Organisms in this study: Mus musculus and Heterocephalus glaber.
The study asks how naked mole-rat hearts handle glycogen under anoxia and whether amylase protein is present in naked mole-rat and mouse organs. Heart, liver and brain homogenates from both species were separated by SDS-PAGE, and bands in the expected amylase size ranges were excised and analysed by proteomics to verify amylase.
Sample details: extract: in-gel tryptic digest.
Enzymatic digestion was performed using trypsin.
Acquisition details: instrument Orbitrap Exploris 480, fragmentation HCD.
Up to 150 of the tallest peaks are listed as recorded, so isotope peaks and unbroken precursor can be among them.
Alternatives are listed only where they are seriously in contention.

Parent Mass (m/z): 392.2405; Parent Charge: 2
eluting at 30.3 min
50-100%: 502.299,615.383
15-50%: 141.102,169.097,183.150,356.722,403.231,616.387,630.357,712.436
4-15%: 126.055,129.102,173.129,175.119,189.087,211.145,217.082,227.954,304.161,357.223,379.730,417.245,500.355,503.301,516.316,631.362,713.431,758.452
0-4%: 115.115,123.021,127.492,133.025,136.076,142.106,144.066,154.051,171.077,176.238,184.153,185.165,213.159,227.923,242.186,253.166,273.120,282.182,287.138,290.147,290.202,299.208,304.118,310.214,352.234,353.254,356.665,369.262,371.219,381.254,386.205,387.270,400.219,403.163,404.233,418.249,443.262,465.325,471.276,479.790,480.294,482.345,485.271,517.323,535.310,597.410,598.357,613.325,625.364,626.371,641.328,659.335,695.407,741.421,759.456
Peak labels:
141.102 → a2
142.106 → a2 M+1
169.097 → b2
183.150 → int. PL-CO
184.153 → int. PL-CO M+1
185.165 → int. LV-CO
211.145 → int. PL
213.159 → int. LV
273.120 → y2-NH3
282.182 → b3
290.147 → y2
310.214 → int. PLV
353.254 → a4
356.722 → y6(2+)
357.223 → y6(2+) M+1
369.262 → int. VLR
381.254 → b4
386.205 → y3-NH3
403.231 → y3
404.233 → y3 M+1
482.345 → int. LVLR
485.271 → y4-NH3
502.299 → y4
503.301 → y4 M+1
598.357 → y5-NH3
615.383 → y5
616.387 → y5 M+1
695.407 → y6-NH3
712.436 → y6
Suggested sequence: APLVLRD (99%)
Modifications: none
Molecular formula: C35H62N10O10
Theoretical neutral mass: 782.4650 Da
Bonds covered: 5 of 6
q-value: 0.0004
Protein match: Parkinson disease protein 7 homolog (Park7, G5C551)
Neutral mass: 782.466 Da
Stretches of unproven order: R6-D7